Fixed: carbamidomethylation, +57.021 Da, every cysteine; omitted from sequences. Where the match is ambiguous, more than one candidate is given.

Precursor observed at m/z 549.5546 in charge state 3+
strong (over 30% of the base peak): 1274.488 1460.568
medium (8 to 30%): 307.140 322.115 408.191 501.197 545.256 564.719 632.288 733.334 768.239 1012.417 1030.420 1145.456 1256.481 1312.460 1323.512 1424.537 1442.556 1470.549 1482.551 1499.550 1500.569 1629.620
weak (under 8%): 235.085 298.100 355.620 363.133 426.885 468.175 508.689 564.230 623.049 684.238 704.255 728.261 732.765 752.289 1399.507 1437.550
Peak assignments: 307.140: y2 +CK, 408.191: y3 +T, 545.256: y4 +H, 632.288: y5 +S, 733.334: y6 +T, 1030.420: y8 +CH, 1145.456: y9 +D, 1274.488: y10 +E, 1460.568: y11 +W, 1500.569: b11, 1012.417: y8-H2O, 564.230: y9-H2O++, 564.719: y9-NH3++, 1256.481: y10-H2O, 1442.556: y11-H2O, 1482.551: b11-H2O, 298.100: CH internal
Leading candidate: WWEDCHTSHTCK
Estimated confidence: 0.99
Molecular formula: C70H95N21O22S2
Calculated mass: 1645.6402 Da
Precursor mass error: +1.1 ppm
Matched intensity: 68%
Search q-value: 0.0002
Neutral mass: 1645.642 Da

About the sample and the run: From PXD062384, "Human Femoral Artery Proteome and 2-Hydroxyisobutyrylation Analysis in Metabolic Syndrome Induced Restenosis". The sample under study is from Homo sapiens. The digesting enzyme was trypsin. Instrument of acquisition: timsTOF Pro. Fragment peaks have been charge-reduced to 1+ wherever their charge could be determined.